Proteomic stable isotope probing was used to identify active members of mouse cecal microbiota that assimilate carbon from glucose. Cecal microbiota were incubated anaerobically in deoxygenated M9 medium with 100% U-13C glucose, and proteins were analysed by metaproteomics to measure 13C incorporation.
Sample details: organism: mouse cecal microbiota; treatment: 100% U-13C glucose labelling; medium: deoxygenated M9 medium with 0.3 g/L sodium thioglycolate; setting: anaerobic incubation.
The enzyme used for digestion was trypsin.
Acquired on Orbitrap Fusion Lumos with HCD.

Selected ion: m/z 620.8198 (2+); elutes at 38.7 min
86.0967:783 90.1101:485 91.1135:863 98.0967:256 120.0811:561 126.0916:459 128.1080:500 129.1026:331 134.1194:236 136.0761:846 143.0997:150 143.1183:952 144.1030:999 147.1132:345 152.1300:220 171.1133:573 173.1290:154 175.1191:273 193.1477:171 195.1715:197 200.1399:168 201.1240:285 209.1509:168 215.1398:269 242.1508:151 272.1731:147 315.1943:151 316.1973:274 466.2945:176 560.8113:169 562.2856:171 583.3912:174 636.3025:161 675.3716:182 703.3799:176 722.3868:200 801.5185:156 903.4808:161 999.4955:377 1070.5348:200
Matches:
- GLAGGYNSNLFK - 90%
Elemental formula: C56H85N15O17 | Theoretical neutral mass: 1239.6248 Da | Intensity explained: 40% | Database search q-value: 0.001 | Residues the ladder does not order: G1-L2, G4-Y6, N7-F11
Annotated peaks:
86.0967	imm. L/I
120.0811	imm. F
129.1026	y1-18
136.0761	imm. Y
143.1183	a2
147.1132	y1
171.1133	b2
242.1508	b3
722.3868	y6
999.4955	y9
1070.5348	y10